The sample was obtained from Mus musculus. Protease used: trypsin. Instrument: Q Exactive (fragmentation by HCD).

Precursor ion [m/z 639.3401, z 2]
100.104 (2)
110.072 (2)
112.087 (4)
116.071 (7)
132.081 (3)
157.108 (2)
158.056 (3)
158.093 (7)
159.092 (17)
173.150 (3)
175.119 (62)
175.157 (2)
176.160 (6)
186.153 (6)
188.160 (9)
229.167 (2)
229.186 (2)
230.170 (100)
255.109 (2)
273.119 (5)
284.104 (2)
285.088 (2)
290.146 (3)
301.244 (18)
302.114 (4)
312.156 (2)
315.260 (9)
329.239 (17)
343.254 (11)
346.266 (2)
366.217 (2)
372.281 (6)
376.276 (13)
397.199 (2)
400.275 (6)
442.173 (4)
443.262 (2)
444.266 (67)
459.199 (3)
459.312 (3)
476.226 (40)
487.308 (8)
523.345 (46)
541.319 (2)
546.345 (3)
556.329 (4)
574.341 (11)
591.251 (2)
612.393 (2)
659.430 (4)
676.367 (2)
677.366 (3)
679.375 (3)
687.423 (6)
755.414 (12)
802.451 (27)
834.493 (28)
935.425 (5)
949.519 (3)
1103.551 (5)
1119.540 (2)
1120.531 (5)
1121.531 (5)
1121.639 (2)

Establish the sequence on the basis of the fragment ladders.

Precursor: m/z 639.3401; charge: 2+; neutral mass: 1276.666 Da.

Reading the y ions from the C-terminus, with water plus a proton (19.018) as the start:
y1 175.119: +156.101 = R
y2 290.146: +115.027 = D
y3 476.226: +186.080 = W
y4 591.251: +115.025 = D
y? 935.425: +344.174 = a gap, left open
Between the last y ion and the whole peptide (MH+): 342.25 = L/I with the terminal +229.16

b series from the N-terminal end, starting value H+ (1.007):
b1 343.254: +342.247 = L/I with the terminal +229.16
b2 400.275: +57.021 = G
b3 487.308: +87.033 = S
b4 574.341: +87.033 = S
b5 687.423: +113.082 = L/I
b6 802.451: +115.028 = D
b8 1103.551: +301.100 = perhaps D + W (order unknown)
From the final b ion to the whole peptide (MH+ minus water): 156.11 = R

The matched sequence, (+229.16)-LGSSLDWDR, has a theoretical mass of 1276.661 Da. Telling L from I takes more than these masses.

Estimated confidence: 99%
Peaks accounted for: 230.170 [cleaved tag] | 175.119 [y1] | 476.226 [y3] | 802.451 [b6] | 159.092 [immonium W] | 343.254 [b1] | 574.341 [b4] | 315.260 [a1] | 487.308 [b3] | 158.093 [y1-NH3] | 400.275 [b2] | 372.281 [a2] | 687.423 [b5] | 273.119 [y2-NH3] | 1103.551 [b8] | 935.425 [y8] | 556.329 [b4-H2O] | 659.430 [a5] | 112.087 [immonium R-NH3] | 290.146 [y2] | 459.199 [y3-NH3] | 546.345 [a4] | 459.312 [a3] | 591.251 [y4] | 157.108 [y1-H2O]